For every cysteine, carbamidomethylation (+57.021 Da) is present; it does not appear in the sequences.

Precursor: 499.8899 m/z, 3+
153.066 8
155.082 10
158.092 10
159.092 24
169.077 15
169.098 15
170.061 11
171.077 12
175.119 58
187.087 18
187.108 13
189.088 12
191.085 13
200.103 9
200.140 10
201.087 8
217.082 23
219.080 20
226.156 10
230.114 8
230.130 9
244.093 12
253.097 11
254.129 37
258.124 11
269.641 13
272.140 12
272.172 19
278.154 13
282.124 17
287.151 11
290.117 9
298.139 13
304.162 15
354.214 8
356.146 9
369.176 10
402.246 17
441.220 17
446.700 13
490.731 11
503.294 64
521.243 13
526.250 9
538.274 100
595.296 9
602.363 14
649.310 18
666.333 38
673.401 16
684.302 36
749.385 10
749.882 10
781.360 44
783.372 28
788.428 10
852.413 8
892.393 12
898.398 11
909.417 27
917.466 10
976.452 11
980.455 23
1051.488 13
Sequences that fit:
  (ac)-AWM(ox)AAQDQPHER | 65%
  (ac)-AW(ox)MAAQDQPHER | 20%
Taxon: Chlamydomonas reinhardtii
Fragment ions (top candidate):
153.066 8 ?
155.082 10 ?
158.092 10 y1-NH3
159.092 24 W immonium
169.077 15 ?
169.098 15 ?
170.061 11 ?
171.077 12 ?
175.119 58 y1
187.087 18 ?
187.108 13 ?
189.088 12 ?
191.085 13 internal-M(ox)A-CO
200.103 9 internal-AQ
200.140 10 ?
201.087 8 ?
217.082 23 ?
219.080 20 internal-M(ox)A
226.156 10 ?
230.114 8 ?
230.130 9 ?
244.093 12 internal-QD
253.097 11 ?
254.129 37 ?
258.124 11 ?
269.641 13 y4 2+
272.140 12 a2
272.172 19 ?
278.154 13 ?
282.124 17 b2-H2O
287.151 11 ?
290.117 9 internal-M(ox)AA
298.139 13 ?
304.162 15 y2
354.214 8 ?
356.146 9 ?
369.176 10 ?
402.246 17 ?
441.220 17 y3
446.700 13 y7-NH3 2+
490.731 11 y8 2+
503.294 64 ?
521.243 13 y4-NH3
526.250 9 y9 2+
538.274 100 y4
595.296 9 ?
602.363 14 ?
649.310 18 y5-NH3
666.333 38 y5
673.401 16 ?
684.302 36 ?
749.385 10 ?
749.882 10 ?
781.360 44 y6
783.372 28 ?
788.428 10 ?
852.413 8 ?
892.393 12 y7-NH3
898.398 11 ?
909.417 27 y7
917.466 10 ?
976.452 11 ?
980.455 23 y8
1051.488 13 y9

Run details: The sample analysed here came from Chlamydomonas reinhardtii. The peptides come from proteins digested with trypsin. The instrument was Orbitrap Exploris 480.